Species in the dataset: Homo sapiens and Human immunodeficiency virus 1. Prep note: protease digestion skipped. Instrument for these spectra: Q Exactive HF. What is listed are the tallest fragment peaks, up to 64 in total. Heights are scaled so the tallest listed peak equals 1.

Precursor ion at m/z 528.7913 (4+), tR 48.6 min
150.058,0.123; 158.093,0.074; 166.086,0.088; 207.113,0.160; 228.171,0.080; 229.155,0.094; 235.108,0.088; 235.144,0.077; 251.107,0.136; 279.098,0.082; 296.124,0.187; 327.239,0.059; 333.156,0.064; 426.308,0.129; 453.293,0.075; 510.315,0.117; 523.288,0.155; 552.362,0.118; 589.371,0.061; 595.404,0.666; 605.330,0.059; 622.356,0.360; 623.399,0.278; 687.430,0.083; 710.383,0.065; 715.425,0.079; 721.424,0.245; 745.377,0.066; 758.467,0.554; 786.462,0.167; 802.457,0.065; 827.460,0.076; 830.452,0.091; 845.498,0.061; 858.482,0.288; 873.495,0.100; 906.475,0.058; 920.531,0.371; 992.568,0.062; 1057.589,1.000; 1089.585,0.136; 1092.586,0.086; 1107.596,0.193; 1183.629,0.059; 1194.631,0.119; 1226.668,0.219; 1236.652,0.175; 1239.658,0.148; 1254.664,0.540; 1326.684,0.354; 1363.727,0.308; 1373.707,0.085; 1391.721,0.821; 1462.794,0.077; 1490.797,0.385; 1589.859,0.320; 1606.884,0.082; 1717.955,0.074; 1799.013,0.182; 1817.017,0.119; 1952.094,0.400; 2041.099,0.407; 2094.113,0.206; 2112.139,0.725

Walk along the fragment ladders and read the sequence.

A neutral mass of 2111.136 Da follows from the precursor at m/z 528.7913 with charge 4+.

Reading the y ions from the C-terminus, with water plus a proton (19.018) as the start:
y2 296.124: +277.106 = a gap that fits N + Y (order open)
y4 523.288: +227.164 = a gap that fits K + V (order open)
y5 622.356: +99.068 = V
y6 721.424: +99.068 = V
y7 858.482: +137.058 = H
y9 1092.586: +234.104 = a gap that fits A + Y, or F + S, or H + P (order open)
y10 1239.658: +147.072 = F
y11 1326.684: +87.026 = S
y? 2041.099: +714.415 = unidentified residues
Remaining mass between the last y ion and MH+: 71.04 = A

b series, read from the N-terminus, beginning at a proton (1.007):
b? 453.293: +452.286 = unidentified residues
b? 510.315: +57.022 = G
b? 623.399: +113.084 = L/I
b? 786.462: +163.063 = Y
b? 873.495: +87.033 = S
b? 1107.596: +234.101 = a gap that fits A + Y, or F + S, or H + P (order open)
b? 1254.664: +147.068 = F
b? 1391.721: +137.057 = H
b? 1490.797: +99.076 = V
b? 1589.859: +99.062 = V
b? 1717.955: +128.096 = K
b? 1817.017: +99.062 = V
From: last b ion; to: whole peptide (MH+ - H2O); difference: 277.12 = a gap that fits N + Y (order open)

The complement of y 2041.099 lies 381.24 from b 453.293: unidentified residues
The complement of y 1092.586 lies 87.03 from b 1107.596: S

That gives A<gap 381.24>GLYSFSFHVVKV<gap 277.106>; these steps do not settle the rest. L = Leu or Ile.

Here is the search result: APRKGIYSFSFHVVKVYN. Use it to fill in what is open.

PRK weighs 381.249, for the gap of 381.24.
YN weighs 277.106, for the gap of 277.106.
Whole peptide: calculated 2111.132 Da, measured 2111.136.

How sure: confident, 99%
What each peak is: [(296.124, "y2"), (523.288, "y4"), (622.356, "y5"), (721.424, "y6"), (858.482, "y7"), (1092.586, "y9"), (1239.658, "y10"), (1326.684, "y11"), (745.377, "y12++"), (2041.099, "y17"), (453.293, "b4"), (510.315, "b5"), (623.399, "b6"), (786.462, "b7"), (873.495, "b8"), (1107.596, "b10"), (1254.664, "b11"), (1391.721, "b12"), (1490.797, "b13"), (1589.859, "b14"), (1717.955, "b15"), (1817.017, "b16"), (279.098, "y2-NH3"), (605.330, "y5-NH3"), (1089.585, "b10-H2O"), (1236.652, "b11-H2O"), (1373.707, "b12-H2O"), (1799.013, "b16-H2O"), (595.404, "a6"), (758.467, "a7"), (845.498, "a8"), (1226.668, "a11"), (1363.727, "a12"), (1462.794, "a13"), (2112.139, "precursor"), (207.113, "int(SF-CO)"), (228.171, "int(VK)"), (235.108, "int(SF)"), (327.239, "int(VVK)"), (426.308, "int(VVKV)"), (552.362, "int(PRKGI)"), (715.425, "int(PRKGIY)")]